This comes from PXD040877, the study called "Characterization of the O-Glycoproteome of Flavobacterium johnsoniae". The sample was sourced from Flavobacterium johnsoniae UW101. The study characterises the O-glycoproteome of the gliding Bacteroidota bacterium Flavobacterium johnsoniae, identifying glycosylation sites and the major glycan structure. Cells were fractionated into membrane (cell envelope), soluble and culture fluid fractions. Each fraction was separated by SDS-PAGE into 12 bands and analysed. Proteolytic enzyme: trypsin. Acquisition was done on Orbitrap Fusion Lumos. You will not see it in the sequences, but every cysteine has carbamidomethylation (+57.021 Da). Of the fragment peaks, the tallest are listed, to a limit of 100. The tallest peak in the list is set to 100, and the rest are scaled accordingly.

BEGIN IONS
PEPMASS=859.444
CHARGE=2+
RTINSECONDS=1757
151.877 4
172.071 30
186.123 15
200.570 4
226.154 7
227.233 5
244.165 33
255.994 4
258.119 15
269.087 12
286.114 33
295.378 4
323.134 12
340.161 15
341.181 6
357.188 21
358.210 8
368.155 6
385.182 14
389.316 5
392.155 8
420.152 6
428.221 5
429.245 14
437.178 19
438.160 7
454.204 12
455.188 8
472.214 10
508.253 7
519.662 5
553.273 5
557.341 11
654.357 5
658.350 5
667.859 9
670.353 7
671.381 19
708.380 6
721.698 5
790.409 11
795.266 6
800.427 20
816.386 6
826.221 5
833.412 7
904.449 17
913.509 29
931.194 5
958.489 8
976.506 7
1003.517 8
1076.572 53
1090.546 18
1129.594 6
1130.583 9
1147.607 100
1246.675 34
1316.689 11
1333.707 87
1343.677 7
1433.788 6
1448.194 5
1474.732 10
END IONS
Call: GNNVSVAYLENKANPK
Certainty: confident
Not ruled out: none
Intensity explained: 71% | Bonds covered: 13 of 15 | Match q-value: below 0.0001
Peak annotations: 172.07 [b2]; 226.15 [y2-H2O]; 244.17 [y2]; 258.12 [a3]; 269.09 [b3-NH3]; 286.11 [b3]; 341.18 [y3-NH3]; 357.19 [a4]; 358.21 [y3]; 368.16 [b4-NH3]; 385.18 [b4]; 428.22 [int. NKAN]; 429.25 [y4]; 454.20 [b5-H2O]; 455.19 [b5-NH3]; 472.21 [b5]; 553.27 [b6-H2O]; 557.34 [y5]; 654.36 [y6-NH3]; 658.35 [y12-H2O++]; 671.38 [y6]; 708.38 [y13-NH3++]; 800.43 [y7]; 913.51 [y8]; 1076.57 [y9]; 1129.59 [y10-H2O]; 1130.58 [y10-NH3]; 1147.61 [y10]; 1246.68 [y11]; 1316.69 [y12-NH3]; 1333.71 [y12]; 1474.73 [b14]